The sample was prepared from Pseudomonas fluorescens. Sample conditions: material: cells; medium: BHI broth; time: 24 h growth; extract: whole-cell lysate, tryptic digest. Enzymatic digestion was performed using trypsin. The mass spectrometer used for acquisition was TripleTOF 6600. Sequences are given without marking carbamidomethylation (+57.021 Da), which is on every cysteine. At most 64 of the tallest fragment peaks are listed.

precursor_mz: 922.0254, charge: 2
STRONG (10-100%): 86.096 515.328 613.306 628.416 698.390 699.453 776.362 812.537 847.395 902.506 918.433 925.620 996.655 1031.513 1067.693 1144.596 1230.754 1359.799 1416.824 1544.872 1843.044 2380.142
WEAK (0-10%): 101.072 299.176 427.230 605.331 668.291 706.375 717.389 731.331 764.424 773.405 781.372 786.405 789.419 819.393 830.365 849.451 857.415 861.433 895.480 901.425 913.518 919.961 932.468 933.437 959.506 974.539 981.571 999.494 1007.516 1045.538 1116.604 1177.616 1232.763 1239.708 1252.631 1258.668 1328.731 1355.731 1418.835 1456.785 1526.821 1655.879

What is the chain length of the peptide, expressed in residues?
18 residues.

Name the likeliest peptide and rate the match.
VAQQGEYAAIIALGAVIR, near certain

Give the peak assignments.
L/I immonium = 86.10 | Q immonium = 101.07 | b3 = 299.18 | b4 = 427.23 | y5 = 515.33 | y6 = 628.42 | y7 = 699.45 | y15-NH3(2+) = 764.42 | b7 = 776.36 | y8 = 812.54 | b8-NH3 = 830.37 | b8 = 847.40 | p-NH3(2+) = 913.52 | b9 = 918.43 | y9 = 925.62 | y10 = 996.66 | b10 = 1031.51 | y11 = 1067.69 | a11 = 1116.60 | b11 = 1144.60 | y12 = 1230.75 | b13 = 1328.73 | y13 = 1359.80 | y14 = 1416.82 | b15 = 1456.79 | y15 = 1544.87 | p = 1843.04

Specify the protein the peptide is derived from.
6,7-dimethyl-8-ribityllumazine synthase (ribH, A0A0D0T7J8), residues 68 to 85.

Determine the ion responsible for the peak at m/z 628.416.
The peak at m/z 628.416 belongs to y6, i.e. the last 6 residues (LGAVIR), charge 1+.

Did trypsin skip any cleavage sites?
Zero missed sites.